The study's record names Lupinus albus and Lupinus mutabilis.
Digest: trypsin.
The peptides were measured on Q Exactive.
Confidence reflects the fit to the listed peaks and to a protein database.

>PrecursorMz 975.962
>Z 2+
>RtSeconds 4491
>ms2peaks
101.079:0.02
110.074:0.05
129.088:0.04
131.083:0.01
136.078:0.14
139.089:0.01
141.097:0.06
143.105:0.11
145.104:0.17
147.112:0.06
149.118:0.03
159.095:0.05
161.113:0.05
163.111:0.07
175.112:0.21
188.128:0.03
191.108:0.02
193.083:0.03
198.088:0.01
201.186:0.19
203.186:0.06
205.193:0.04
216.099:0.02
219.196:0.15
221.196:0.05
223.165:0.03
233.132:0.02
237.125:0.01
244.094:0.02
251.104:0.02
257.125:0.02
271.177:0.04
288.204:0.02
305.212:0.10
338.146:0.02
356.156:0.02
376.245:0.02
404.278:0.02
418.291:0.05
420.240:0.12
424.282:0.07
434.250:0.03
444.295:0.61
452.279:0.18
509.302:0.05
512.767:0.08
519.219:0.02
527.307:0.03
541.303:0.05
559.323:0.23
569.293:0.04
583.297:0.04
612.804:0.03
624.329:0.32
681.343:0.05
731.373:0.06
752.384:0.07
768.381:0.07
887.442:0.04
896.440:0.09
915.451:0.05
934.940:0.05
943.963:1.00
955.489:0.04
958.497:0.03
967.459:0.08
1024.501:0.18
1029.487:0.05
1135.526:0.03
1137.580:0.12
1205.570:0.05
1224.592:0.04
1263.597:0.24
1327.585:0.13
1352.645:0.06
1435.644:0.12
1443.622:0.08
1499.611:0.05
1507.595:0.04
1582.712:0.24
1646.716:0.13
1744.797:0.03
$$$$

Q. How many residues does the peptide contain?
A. A total of 15 residues.

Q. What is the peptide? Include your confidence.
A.
1) [+304.2054]-FGN[+0.9840]GAYNTM[+15.9949]DN[+0.9840]GVLR (confidence 99%)

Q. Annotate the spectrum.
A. 136.078 -> immonium Y, 244.094 -> internal-N[+0.9840]GA, 271.177 -> y2-17, 288.204 -> y2, 305.212 -> tag ion, 424.282 -> a1, 444.295 -> y4, 452.279 -> b1, 509.302 -> b2, 559.323 -> y5, 624.329 -> b3, 681.343 -> b4, 752.384 -> b5, 915.451 -> b6, 943.963 -> parent-64(2+), 967.459 -> parent-17(2+), 1029.487 -> b7, 1263.597 -> y12-64, 1327.585 -> y12, 1435.644 -> y14-64, 1443.622 -> b11-64, 1646.716 -> b13-17

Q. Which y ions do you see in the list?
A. y2, y4, y5 and y12.

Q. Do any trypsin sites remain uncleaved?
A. No.